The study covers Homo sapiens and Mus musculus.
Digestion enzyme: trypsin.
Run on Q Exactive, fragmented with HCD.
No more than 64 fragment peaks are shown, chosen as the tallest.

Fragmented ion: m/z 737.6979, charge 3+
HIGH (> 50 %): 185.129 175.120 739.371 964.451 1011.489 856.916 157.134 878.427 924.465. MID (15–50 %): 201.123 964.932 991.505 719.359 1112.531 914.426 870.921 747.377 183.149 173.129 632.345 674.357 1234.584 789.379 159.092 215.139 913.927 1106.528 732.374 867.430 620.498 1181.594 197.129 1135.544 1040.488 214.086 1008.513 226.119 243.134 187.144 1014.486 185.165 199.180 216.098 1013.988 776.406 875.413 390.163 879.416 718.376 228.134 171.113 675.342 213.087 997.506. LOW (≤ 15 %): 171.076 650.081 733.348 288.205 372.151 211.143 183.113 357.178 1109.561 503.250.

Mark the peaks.
175.12 → y_1 +R
632.35 → y_6
747.38 → y_7 +D
878.43 → y_8 +M
991.51 → y_9 +L
1106.53 → y_10 +D
1234.58 → y_11 +Q
913.93 → y_16^2
964.45 → y_17^2 +T
1013.99 → y_18^2 +V
185.13 → b_2 +LA
1040.49 → y_19-H2O^2
157.13 → a_2
357.18 → internal-DIQ
914.43 → y_16^2+i
1014.49 → y_18^2+i

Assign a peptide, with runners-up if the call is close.
#1 LAVTSYNDIQDLMDSGNKAR (confidence 99%)

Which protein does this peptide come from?
Kinesin-like protein KIF1A (KIF1A, Q12756, Homo sapiens), residues 184 to 203; number of other genes with the same peptide: 1.

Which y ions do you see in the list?
y1, y6, y7, y8, y9, y10, y11, y16, y17 and y18.

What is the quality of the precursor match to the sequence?
The m/z calculates to 737.6952, so the error is +3.7 ppm.

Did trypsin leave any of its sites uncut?
1 left uncut: after K18.